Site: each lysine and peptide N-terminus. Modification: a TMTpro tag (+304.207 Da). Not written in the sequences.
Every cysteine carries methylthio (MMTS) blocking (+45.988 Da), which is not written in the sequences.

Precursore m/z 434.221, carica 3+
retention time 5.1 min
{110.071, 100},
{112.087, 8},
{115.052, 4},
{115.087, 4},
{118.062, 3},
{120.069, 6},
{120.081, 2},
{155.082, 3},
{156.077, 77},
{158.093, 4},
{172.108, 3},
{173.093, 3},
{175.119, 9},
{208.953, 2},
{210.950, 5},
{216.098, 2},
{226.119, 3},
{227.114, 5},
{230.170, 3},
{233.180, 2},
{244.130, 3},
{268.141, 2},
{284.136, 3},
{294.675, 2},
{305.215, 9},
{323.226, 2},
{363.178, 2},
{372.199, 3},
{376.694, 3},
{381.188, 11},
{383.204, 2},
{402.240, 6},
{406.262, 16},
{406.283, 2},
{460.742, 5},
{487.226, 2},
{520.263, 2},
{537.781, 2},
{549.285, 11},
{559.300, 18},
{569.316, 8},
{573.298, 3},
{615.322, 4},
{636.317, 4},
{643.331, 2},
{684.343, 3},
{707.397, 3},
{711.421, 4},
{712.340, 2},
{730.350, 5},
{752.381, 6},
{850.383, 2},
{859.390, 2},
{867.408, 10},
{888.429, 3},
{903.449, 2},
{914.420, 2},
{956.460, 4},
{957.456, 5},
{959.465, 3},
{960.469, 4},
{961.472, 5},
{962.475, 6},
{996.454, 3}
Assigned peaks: y1 at 156.08; y2 at 227.11; y3 at 284.14; y4 at 381.19; y7 at 752.38; y7++ at 376.69; y8 at 867.41; b2 at 549.29; b3 at 636.32; b5++ at 460.74; b7++ at 537.78; b8++ at 573.30; y4-H2O at 363.18; y5-NH3 at 520.26; y8-NH3 at 850.38; b5-NH3 at 903.45; a1 at 406.26; internal-PG at 155.08; internal-SQ at 216.10; internal-PGA at 226.12; internal-SQR at 372.20; internal-DSQR at 487.23; imm. H at 110.07; imm. R-NH3 at 112.09; whole tag at 305.22
Plausible peptides: {"EDSQRPGAH": "secure"}
Molecular formula: C47[13C]7H86N16[15N]2O19; Monoisotopic mass: 1299.6492 Da; Explained intensity: 66%; Cleavages seen: 7 of 8; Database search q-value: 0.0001; Precursor neutral mass: 1299.641 Da; Cleavage: one end was not made by the enzyme

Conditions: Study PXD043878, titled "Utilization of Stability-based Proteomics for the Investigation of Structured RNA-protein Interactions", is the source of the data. The sample under study is from Homo sapiens. Sample conditions: strain: LNCaP; material: nuclear lysate. Digestion was done with trypsin. MS instrument: Orbitrap Exploris 480 | fragmentation: HCD.